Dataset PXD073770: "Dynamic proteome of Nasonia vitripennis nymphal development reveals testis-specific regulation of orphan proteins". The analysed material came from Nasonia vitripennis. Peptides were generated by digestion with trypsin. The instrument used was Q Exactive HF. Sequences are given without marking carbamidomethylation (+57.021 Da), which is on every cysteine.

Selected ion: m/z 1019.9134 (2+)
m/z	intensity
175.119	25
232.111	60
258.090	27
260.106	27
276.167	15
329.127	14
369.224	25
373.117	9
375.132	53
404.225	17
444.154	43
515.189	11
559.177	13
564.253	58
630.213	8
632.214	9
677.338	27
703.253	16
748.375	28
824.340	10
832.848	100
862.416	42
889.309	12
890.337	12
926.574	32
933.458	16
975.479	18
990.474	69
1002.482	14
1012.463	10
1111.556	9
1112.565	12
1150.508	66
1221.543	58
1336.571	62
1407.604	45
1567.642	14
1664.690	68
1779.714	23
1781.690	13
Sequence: CVDPCADACGANALCQTR
Assignment confidence: 99%
Modifications: only the fixed ones; Molecular formula: C77H127N27O30S4; Precursor error: -0.1 ppm; Share of listed intensity explained: 86%; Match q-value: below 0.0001; Measured neutral mass: 2037.812 Da; Residues the ladder does not order: C1-V2
Assignments: 175.119 y1 +R, 276.167 y2 +T, 404.225 y3 +Q, 564.253 y4 +C, 677.338 y5 +L, 748.375 y6 +A, 862.416 y7 +N, 933.458 y8 +A, 990.474 y9 +G, 1150.508 y10 +C, 1221.543 y11 +A, 1336.571 y12 +D, 1407.604 y13 +A, 1567.642 y14 +C, 1664.690 y15 +P, 832.848 y15²⁺, 1779.714 y16 +D, 260.106 b2 +CV, 375.132 b3 +D, 632.214 b5 +PC, 703.253 b6 +A, 889.309 b8 +DA, 824.340 y15-NH3²⁺, 232.111 a2, 258.090 PC internal, 329.127 PCA internal, 373.117 DPC internal, 444.154 DPCA internal, 515.189 PCADA internal